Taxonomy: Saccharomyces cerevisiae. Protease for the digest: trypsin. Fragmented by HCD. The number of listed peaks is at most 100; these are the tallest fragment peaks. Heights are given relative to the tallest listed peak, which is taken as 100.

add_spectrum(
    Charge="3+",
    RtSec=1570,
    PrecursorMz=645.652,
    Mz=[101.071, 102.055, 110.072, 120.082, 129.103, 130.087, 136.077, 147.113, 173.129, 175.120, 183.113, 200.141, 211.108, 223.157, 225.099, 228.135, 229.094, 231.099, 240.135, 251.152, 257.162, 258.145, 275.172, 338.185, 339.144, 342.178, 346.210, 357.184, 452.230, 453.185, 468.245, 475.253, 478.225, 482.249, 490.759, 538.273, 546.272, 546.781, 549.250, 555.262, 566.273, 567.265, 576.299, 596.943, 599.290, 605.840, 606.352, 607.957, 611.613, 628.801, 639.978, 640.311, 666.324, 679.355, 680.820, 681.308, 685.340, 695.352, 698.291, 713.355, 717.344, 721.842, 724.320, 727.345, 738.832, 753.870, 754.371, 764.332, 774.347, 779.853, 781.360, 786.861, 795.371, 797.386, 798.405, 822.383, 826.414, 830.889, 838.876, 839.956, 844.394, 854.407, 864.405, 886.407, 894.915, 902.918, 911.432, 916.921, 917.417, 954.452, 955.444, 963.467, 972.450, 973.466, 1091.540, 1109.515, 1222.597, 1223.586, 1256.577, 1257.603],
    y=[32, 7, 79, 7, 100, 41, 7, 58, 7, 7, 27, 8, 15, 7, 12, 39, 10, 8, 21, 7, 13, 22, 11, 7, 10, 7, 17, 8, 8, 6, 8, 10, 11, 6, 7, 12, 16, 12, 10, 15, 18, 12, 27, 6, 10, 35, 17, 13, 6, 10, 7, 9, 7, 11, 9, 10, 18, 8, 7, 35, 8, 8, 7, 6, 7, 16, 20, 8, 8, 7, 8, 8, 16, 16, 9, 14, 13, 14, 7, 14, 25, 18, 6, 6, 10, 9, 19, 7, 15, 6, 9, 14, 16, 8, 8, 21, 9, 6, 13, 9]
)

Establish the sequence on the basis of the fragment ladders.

For the precursor at m/z 645.652 in charge state 3+, the neutral mass is 1933.934 Da.

Take water plus a proton (19.018) as the start and read the y series from the C-terminus:
y1 147.113: +128.095 = K
y2 275.172: +128.059 = Q
y3 346.210: +71.038 = A
y4 475.253: +129.043 = E
y5 576.299: +101.046 = T
y6 713.355: +137.056 = H
y7 844.394: +131.039 = M
y8 972.450: +128.056 = Q
y9 1109.515: +137.065 = H
y10 1256.577: +147.062 = F
Gap between the last y ion and the whole peptide (MH+): 678.36 = a gap (residues unknown)

b ladder, read from the N-terminal end, beginning with a proton (1.007):
b2 228.135: +227.128 = a mass that would fit A + R, or L/I + N, or Q + V
b3 342.178: +114.043 = N
b5 566.273: +224.095 = a mass that would fit H + S
b6 679.355: +113.082 = L/I
b7 826.414: +147.059 = F
b8 963.467: +137.053 = H
b9 1091.540: +128.073 = Q
b10 1222.597: +131.057 = M

The steps fix [gap 227.128]N[gap 224.095]LFHQMHTEAQK, where a mass stands for residues that they leave open. Leu and Ile weigh the same, so both are written L.

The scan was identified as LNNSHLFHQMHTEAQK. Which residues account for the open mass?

227.128: LN, 227.127 by calculation
224.095: SH, 224.091 by calculation
The peptide's calculated mass is 1933.922 Da.

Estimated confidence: 99%
Labelled peaks: [(147.113, "y1"), (275.172, "y2"), (346.210, "y3"), (475.253, "y4"), (576.299, "y5"), (713.355, "y6"), (357.184, "y6(2+)"), (844.394, "y7"), (972.450, "y8"), (1109.515, "y9"), (555.262, "y9(2+)"), (1256.577, "y10"), (628.801, "y10(2+)"), (685.340, "y11(2+)"), (753.870, "y12(2+)"), (797.386, "y13(2+)"), (854.407, "y14(2+)"), (911.432, "y15(2+)"), (607.957, "y15(3+)"), (228.135, "b2"), (342.178, "b3"), (566.273, "b5"), (679.355, "b6"), (826.414, "b7"), (963.467, "b8"), (482.249, "b8(2+)"), (1091.540, "b9"), (546.272, "b9(2+)"), (1222.597, "b10"), (795.371, "b13(2+)"), (830.889, "b14(2+)"), (894.915, "b15(2+)"), (129.103, "y1-18"), (130.087, "y1-17"), (257.162, "y2-18"), (258.145, "y2-17"), (695.352, "y6-18"), (954.452, "y8-18"), (955.444, "y8-17"), (478.225, "y8-17(2+)"), (902.918, "y15-17(2+)"), (211.108, "b2-17"), (549.250, "b5-17"), (721.842, "b12-18(2+)"), (786.861, "b13-17(2+)"), (822.383, "b14-17(2+)"), (886.407, "b15-17(2+)"), (200.141, "a2"), (538.273, "a5"), (639.978, "prec-17(3+)"), (223.157, "internal HL-28"), (225.099, "internal SH"), (229.094, "internal NN"), (231.099, "internal TE"), (251.152, "internal HL"), (338.185, "internal SHL"), (339.144, "internal NSH"), (453.185, "internal NNSH"), (101.071, "imm Q"), (102.055, "imm E"), (110.072, "imm H"), (120.082, "imm F"), (640.311, "prec-17(3+) isotope"), (754.371, "y12(2+) isotope")]